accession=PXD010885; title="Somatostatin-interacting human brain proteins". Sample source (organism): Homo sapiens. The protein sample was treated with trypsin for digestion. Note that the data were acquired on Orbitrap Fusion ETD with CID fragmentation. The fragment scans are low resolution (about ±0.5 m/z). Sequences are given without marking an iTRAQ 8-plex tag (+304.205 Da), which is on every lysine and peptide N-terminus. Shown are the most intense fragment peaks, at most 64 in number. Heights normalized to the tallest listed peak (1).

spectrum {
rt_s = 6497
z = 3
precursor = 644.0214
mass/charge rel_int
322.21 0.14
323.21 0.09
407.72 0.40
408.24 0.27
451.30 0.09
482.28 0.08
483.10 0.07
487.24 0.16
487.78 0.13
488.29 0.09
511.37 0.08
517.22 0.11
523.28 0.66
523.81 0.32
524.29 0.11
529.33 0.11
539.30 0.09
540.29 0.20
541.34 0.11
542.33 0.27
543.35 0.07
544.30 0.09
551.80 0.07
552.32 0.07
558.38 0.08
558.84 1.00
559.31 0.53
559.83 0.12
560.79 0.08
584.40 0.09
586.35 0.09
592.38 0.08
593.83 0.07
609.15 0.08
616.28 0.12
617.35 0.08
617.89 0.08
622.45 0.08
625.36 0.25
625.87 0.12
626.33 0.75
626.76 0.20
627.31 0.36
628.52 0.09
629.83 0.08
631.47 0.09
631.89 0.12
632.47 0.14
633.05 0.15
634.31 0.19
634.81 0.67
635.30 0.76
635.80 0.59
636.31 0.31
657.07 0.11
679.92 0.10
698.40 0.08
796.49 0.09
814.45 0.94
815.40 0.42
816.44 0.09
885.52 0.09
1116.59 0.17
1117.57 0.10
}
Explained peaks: 517.22 (y4), 616.28 (y5 +V), 814.45 (y7 +PT), 407.72 (y7(2+)), 885.52 (y8 +A), 631.47 (b3 +LNV), 523.28 (b7(2+)), 1116.59 (b8 +A), 558.84 (b8(2+)), 698.40 (b11-H2O(2+)), 815.40 (y7 13C), 1117.57 (b8 13C)
Peptide: LNVEVDAAPTVDLNR, fairly high, 90%
PTMs: only the fixed ones | Formula: C76[13C]7H140N23[15N]O28 | Calculated monoisotopic mass: 1929.0474 Da | Error: -2.6 ppm | Intensity explained: 31% | Bonds covered: 5 of 14 | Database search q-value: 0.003 | Protein: Keratin, type I cuticular Ha1 (KRT31, Q15323) | Precursor neutral mass: 1929.042 Da